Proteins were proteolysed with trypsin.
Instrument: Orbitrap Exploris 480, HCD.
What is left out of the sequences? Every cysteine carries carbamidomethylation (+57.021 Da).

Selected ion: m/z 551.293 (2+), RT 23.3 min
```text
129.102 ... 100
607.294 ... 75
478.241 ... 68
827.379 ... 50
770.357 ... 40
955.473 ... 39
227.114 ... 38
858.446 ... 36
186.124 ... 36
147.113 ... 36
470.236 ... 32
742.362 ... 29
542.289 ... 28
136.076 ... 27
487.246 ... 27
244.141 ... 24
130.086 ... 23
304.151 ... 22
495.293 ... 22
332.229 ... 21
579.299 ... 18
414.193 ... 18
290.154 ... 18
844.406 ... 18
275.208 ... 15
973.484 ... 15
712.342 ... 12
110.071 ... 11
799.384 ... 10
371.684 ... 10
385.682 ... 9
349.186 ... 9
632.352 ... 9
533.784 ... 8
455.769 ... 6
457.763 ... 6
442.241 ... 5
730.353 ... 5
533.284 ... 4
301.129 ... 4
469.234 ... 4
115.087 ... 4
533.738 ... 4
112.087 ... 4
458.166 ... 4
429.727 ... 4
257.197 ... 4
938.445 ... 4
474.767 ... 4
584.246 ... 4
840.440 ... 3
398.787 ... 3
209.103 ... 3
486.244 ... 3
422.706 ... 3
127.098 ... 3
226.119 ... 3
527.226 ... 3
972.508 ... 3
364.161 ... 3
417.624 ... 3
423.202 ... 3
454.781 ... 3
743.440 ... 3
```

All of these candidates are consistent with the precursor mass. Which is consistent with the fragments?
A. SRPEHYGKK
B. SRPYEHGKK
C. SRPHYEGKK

Answer: A (SRPEHYGKK).

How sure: 99%
Fragment assignments: y1 at 147.113, y2 at 275.208, y3 at 332.229, y4 at 495.293, y5 at 632.352, y7 at 858.446, y7++ at 429.727, b2 at 244.141, b4 at 470.236, b5 at 607.294, b5++ at 304.151, b6 at 770.357, b6++ at 385.682, b7 at 827.379, b7++ at 414.193, b8 at 955.473, b8++ at 478.241, y1-H2O at 129.102, y1-NH3 at 130.086, y2-H2O at 257.197, y7-H2O at 840.440, b2-NH3 at 227.114, b8-NH3 at 938.445, b8-H2O++ at 469.234, a4 at 442.241, a5 at 579.299, a6 at 742.362, a7 at 799.384, precursor-H2O++ at 542.289, internal-GK at 186.124, internal-HY at 301.129, internal-YGK at 349.186, internal-PEH at 364.161, internal-HYGK at 486.244, internal-PEHY at 527.226, internal-PEHYG at 584.246, internal-PEHYGK at 712.342, imm(H) at 110.071, imm(R-NH3) at 112.087, imm(Y) at 136.076